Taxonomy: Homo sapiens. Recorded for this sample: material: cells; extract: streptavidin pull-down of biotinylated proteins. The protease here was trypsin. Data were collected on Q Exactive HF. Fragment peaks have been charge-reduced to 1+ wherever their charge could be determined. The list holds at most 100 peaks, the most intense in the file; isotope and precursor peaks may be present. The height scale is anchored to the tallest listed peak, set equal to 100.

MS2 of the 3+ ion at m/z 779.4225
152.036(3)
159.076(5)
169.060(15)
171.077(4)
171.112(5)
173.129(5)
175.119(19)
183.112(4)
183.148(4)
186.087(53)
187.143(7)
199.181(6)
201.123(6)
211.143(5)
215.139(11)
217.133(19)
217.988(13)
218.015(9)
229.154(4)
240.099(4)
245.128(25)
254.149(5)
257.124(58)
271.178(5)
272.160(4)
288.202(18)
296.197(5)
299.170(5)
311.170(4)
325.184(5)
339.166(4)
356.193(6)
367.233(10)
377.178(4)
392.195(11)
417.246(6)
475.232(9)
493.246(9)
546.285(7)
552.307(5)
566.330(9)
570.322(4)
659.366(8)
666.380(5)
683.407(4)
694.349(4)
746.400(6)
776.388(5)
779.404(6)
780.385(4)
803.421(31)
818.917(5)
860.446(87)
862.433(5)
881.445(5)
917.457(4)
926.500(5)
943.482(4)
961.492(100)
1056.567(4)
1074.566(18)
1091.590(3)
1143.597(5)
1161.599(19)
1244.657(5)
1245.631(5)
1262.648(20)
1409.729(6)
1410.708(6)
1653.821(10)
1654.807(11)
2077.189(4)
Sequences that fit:
* GQAVTLLPFFTSLTGGSLEELR, probability 0.99
Source protein: DNA-dependent protein kinase catalytic subunit (PRKDC, P78527); Protein's organism: Homo sapiens; Stretches of unproven order: G1-Q2, T5-L6, P8-F9
Peak identities:
y(9): 961.492
y(8): 860.446
b(3): 257.124
b(2): 186.087
y(7): 803.421
internal-PF: 245.128
y(12): 1262.648
y(11): 1161.599
internal-PF-28: 217.133
y(1): 175.119
y(2): 288.202
y(10): 1074.566
b(2)-17: 169.060
internal-TL: 215.139
internal-PFF: 392.195
y(15): 1653.821
internal-PFFT: 493.246
y(5): 659.366
internal-TL-28: 187.143
y(4): 546.285
b(4): 356.193
internal-VT: 201.123
y(3): 417.246
y(13): 1409.729
y(6): 746.400
y(15)-17^2+: 818.917
internal-AVT-18: 254.149
b(7)-17: 666.380
internal-VT-28: 173.129
internal-LP: 211.143
b(12)-18: 1244.657
y(2)-17: 271.178
b(12)-17: 1245.631
b(6)-18: 552.307
y(11)-18: 1143.597
internal-QAV: 299.170
internal-AV: 171.112
internal-TG: 159.076
internal-AVT: 272.160
y(9)-18: 943.482
b(7): 683.407
y(10)-18: 1056.567
b(4)-17: 339.166
b(3)-17: 240.099
internal-LP-28: 183.148
internal-VT-18: 183.112
b(6): 570.322